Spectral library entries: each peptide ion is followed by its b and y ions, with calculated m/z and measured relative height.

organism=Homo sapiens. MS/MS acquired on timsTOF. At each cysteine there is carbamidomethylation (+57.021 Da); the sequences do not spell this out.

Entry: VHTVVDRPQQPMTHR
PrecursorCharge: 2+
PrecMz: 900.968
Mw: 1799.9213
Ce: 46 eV
Mz: [175.119,338.182,641.319,994.489,1150.590,1489.758]
RelativeIntensity: [9999,8442,7221,5444,8442,4443]
label: ["y1","b3","y5","y8","y9","b13"]

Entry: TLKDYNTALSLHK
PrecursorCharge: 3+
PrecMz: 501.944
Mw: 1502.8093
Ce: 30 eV
Mz: [284.172,397.256,458.261,484.288,523.785,597.372,610.830,621.324,668.409,679.359,701.888,735.367,769.457,836.415]
RelativeIntensity: [2157,5048,4216,7646,2059,9999,3332,3872,5439,3823,3676,6567,1666,3137]
label: ["y2","y3","b4","y4","y9 2+","y5","b11 2+","b5","y6","b12 2+","y12 2+","b6","y7","b7"]

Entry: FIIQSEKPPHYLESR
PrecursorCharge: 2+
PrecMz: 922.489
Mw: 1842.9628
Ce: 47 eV
Mz: [374.244,846.472,998.505,1126.600,1177.636,1342.675]
RelativeIntensity: [3095,5239,9999,5952,9882,5952]
label: ["b3","b7","y8","y9","b10","y11"]

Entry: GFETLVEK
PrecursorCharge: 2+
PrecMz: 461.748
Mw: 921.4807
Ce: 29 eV
Mz: [375.224,488.308,589.356,647.340,718.398]
RelativeIntensity: [8910,9999,1817,3728,5000]
label: ["y3","y4","y5","b6","y6"]

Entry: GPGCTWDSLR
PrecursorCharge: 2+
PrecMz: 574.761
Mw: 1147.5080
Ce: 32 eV
Mz: [212.103,372.134,375.235,473.181,490.262,676.341,774.288,777.389,861.320,937.420,974.404,994.441]
RelativeIntensity: [7153,8344,9799,5429,5629,3510,5629,9604,2252,7812,5297,9999]
label: ["b3","b4","y3","b5","y4","y5","b7","y6","b8","y7","b9","y8"]

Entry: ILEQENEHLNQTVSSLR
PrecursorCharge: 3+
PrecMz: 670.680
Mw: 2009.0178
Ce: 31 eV
Mz: [497.235,561.336,662.383,674.828,727.362,763.882,790.442,827.911,892.432,904.485,948.974,1017.569,1106.548]
RelativeIntensity: [9369,3938,4094,7953,7084,4487,5825,6454,9999,2756,5434,3938,2126]
label: ["b8 2+","y5","y6","b11 2+","b6","y13 2+","y7","y14 2+","y15 2+","y8","y16 2+","y9","b9"]